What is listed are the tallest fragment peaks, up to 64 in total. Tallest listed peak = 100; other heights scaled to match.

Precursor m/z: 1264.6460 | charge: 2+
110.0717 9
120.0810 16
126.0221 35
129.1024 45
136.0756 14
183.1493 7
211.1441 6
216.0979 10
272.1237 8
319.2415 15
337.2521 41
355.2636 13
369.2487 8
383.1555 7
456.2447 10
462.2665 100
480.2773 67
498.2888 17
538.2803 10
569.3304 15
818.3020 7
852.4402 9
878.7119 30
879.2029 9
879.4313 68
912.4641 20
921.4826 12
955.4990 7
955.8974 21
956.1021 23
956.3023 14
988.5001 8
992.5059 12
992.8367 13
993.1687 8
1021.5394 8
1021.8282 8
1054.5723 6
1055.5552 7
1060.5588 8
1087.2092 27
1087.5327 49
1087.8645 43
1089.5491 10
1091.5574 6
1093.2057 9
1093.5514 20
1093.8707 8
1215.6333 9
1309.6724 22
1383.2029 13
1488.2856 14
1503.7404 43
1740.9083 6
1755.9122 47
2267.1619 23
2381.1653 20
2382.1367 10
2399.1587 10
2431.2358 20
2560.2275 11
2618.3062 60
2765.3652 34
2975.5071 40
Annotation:
y14 1503.74
b4 369.25
b5 +E 498.29
b6 +A 569.33
b9 +IDD 912.46
b5-H2O 480.28
imm(F) 120.08
imm(Y) 136.08
Matches:
  LLAAEAIDDIPFGITSNSGVFSKY (prob. 60%)
Measured neutral mass: 2527.277 Da

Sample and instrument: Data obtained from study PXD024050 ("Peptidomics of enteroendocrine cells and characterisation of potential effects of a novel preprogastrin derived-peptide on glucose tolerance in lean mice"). In terms of species, the sample is from Mus musculus. There was no protease digestion in this experiment. Spectra from Q Exactive.